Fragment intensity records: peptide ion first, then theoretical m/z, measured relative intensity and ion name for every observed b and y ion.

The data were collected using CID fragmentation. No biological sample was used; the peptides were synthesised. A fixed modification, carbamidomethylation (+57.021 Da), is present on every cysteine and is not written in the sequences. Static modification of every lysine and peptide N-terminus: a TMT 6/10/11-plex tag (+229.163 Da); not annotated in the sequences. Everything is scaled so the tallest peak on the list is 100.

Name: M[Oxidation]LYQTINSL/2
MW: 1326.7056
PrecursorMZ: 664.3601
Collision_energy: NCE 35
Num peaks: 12
219.134 4 y(2)
333.177 26 y(3)
446.261 5 y(4)
490.290 5 b(2)
547.309 19 y(5)
653.353 9 b(3)
675.367 5 y(6)
781.412 26 b(4)
838.430 4 y(7)
882.459 19 b(5)
995.543 100 b(6)
1109.586 14 b(7)

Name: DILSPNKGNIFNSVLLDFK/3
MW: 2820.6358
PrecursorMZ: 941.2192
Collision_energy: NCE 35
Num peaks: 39
345.197 12 b(1)
376.276 7 y(1)
458.281 10 b(2)
523.344 71 y(2)
571.365 16 b(3)
613.879 8 b(7)^2
638.371 23 y(3)
642.390 4 b(8)^2
658.397 17 b(4)
699.411 31 b(9)^2
751.455 23 y(4)
755.450 20 b(5)
829.488 16 b(11)^2
864.539 34 y(5)
869.493 4 b(6)
886.509 17 b(12)^2
930.025 11 b(13)^2
963.608 9 y(6)
977.082 2 y(13)^2
979.559 23 b(14)^2
1034.104 2 y(14)^2
1036.101 27 b(15)^2
1050.640 11 y(7)
1082.630 31 y(15)^2
1092.643 26 b(16)^2
1126.146 26 y(16)^2
1150.157 100 b(17)^2
1164.683 14 y(8)
1182.688 20 y(17)^2
1223.691 4 b(18)^2
1226.751 2 b(7)
1239.230 17 y(18)^2
1311.751 17 y(9)
1397.815 2 b(9)
1424.835 4 y(10)
1510.899 2 b(10)
1538.878 2 y(11)
1595.899 3 y(12)
1657.968 1 b(11)

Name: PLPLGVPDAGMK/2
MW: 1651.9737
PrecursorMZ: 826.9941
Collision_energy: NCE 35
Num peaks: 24
327.223 2 b(1)
376.276 16 y(1)
440.307 56 b(2)
507.316 6 y(2)
537.360 3 b(3)
564.338 11 y(3)
607.344 2 y(10)^2
635.375 99 y(4)
650.444 18 b(4)
663.886 1 y(11)^2
707.465 38 b(5)
750.402 8 y(5)
806.534 65 b(6)
847.455 92 y(6)
903.586 3 b(7)
946.523 10 y(7)
1003.544 27 y(8)
1018.613 59 b(8)
1089.651 5 b(9)
1116.628 7 y(9)
1146.672 3 b(10)
1213.681 100 y(10)
1277.713 6 b(11)
1326.765 4 y(11)

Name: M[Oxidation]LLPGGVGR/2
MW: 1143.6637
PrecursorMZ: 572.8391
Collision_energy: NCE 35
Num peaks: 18
175.119 10 y(1)
232.140 3 y(2)
271.656 4 y(6)^2
331.209 1 y(3)
377.206 32 b(1)
384.740 4 y(8)^2
388.230 4 y(4)
445.252 4 y(5)
490.290 25 b(2)
542.305 100 y(6)
603.374 64 b(3)
655.389 30 y(7)
700.427 2 b(4)
757.448 3 b(5)
768.473 42 y(8)
814.469 8 b(6)
913.538 17 b(7)
970.559 14 b(8)

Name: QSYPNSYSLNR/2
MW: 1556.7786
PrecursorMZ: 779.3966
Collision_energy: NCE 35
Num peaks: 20
289.162 1 y(2)
358.229 37 b(1)
402.246 2 y(3)
427.212 7 y(7)^2
445.261 33 b(2)
489.278 8 y(4)
608.324 62 b(3)
652.341 6 y(5)
705.377 3 b(4)
739.373 9 y(6)
819.420 14 b(5)
853.416 5 y(7)
906.452 12 b(6)
950.469 100 y(8)
1069.515 17 b(7)
1113.532 26 y(9)
1156.547 14 b(8)
1200.564 61 y(10)
1269.631 9 b(9)
1383.674 18 b(10)

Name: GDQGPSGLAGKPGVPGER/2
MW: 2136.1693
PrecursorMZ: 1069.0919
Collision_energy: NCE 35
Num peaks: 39
402.219 38 b(2)
458.236 46 y(4)
530.277 11 b(3)
557.304 3 y(5)
563.333 1 y(9)^2
587.299 12 b(4)
598.851 2 y(10)^2
614.326 5 y(6)
683.904 1 y(12)^2
684.351 3 b(5)
711.378 100 y(7)
713.906 10 b(11)^2
771.383 6 b(6)
775.946 11 y(14)^2
790.943 7 b(13)^2
804.457 14 y(15)^2
828.405 12 b(7)
840.478 29 b(14)^2
868.486 74 y(16)^2
889.004 2 b(15)^2
917.515 4 b(16)^2
926.000 4 y(17)^2
941.489 22 b(8)
982.036 23 b(17)^2
1012.526 28 b(9)
1125.658 29 y(9)
1196.695 23 y(10)
1309.779 6 y(11)
1366.800 11 y(12)
1426.805 55 b(11)
1453.832 3 y(13)
1523.858 2 b(12)
1550.885 9 y(14)
1580.880 6 b(13)
1607.907 12 y(15)
1679.948 26 b(14)
1735.965 12 y(16)
1834.022 2 b(16)
1963.065 9 b(17)

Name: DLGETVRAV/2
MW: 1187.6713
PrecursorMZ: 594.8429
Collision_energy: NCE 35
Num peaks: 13
273.174 2 y(5)^2
345.224 17 y(3)
444.293 2 y(4)
458.281 4 b(2)
500.785 41 b(7)^2
515.303 5 b(3)
536.303 12 b(8)^2
545.341 100 y(5)
644.345 19 b(4)
674.383 2 y(6)
731.405 9 y(7)
745.393 13 b(5)
844.461 29 b(6)

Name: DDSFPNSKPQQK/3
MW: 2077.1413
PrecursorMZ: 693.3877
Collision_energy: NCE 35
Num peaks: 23
345.197 9 b(1)
365.226 2 y(4)^2
376.276 9 y(1)
460.224 36 b(2)
504.334 8 y(2)
543.855 8 y(5)^2
547.256 11 b(3)
587.371 14 y(6)^2
632.393 7 y(3)
644.393 7 y(7)^2
675.359 100 b(8)^2
694.325 2 b(4)
723.885 3 b(9)^2
729.446 64 y(4)
766.453 9 y(9)^2
787.914 8 b(10)^2
791.377 3 b(5)
809.969 35 y(10)^2
851.944 10 b(11)^2
867.483 12 y(11)^2
905.420 5 b(6)
992.452 3 b(7)
1349.710 2 b(8)